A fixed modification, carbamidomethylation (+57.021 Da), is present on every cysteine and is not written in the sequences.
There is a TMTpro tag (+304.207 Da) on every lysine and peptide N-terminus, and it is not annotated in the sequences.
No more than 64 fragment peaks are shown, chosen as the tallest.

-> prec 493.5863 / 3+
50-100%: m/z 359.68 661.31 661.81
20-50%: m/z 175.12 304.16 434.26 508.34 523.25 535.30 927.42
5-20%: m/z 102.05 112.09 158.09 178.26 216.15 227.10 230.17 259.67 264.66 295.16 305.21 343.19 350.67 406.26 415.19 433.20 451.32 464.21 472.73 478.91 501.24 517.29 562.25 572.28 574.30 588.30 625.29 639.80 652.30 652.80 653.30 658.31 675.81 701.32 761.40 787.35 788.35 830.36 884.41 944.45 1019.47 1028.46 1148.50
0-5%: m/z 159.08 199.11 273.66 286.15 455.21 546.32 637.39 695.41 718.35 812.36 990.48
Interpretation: ETPEEREER (confidence 99%)
Mods: only the fixed ones | Formula: C54[13C]7H100N16[15N]2O24 | Precursor error: +2.5 ppm | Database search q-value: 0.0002
Peak identities:
- 102.05: E immonium
- 112.09: R-NH3 immonium
- 158.09: y1-NH3
- 175.12: y1
- 199.11: int TP
- 227.10: int PE
- 286.15: y2-H2O
- 295.16: y4++
- 304.16: y2
- 305.21: cleaved tag
- 350.67: y5-H2O++
- 359.68: y5++
- 406.26: a1
- 415.19: y3-H2O
- 433.20: y3
- 434.26: b1
- 464.21: y7-NH3++
- 472.73: y7++
- 517.29: b2-H2O
- 523.25: y8++
- 535.30: b2
- 572.28: y4-NH3
- 588.30: b7++
- 701.32: y5-NH3
- 718.35: y5
- 761.40: b4
- 830.36: y6-NH3
- 927.42: y7-NH3
- 944.45: y7
- 1028.46: y8-NH3

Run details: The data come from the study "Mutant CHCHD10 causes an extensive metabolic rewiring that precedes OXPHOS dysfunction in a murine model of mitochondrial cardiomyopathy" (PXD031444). Taxonomy: Mus musculus. Recorded for this sample: material: heart. The digest was prepared with trypsin. The spectra come from Orbitrap Fusion Lumos, and fragmentation was by HCD.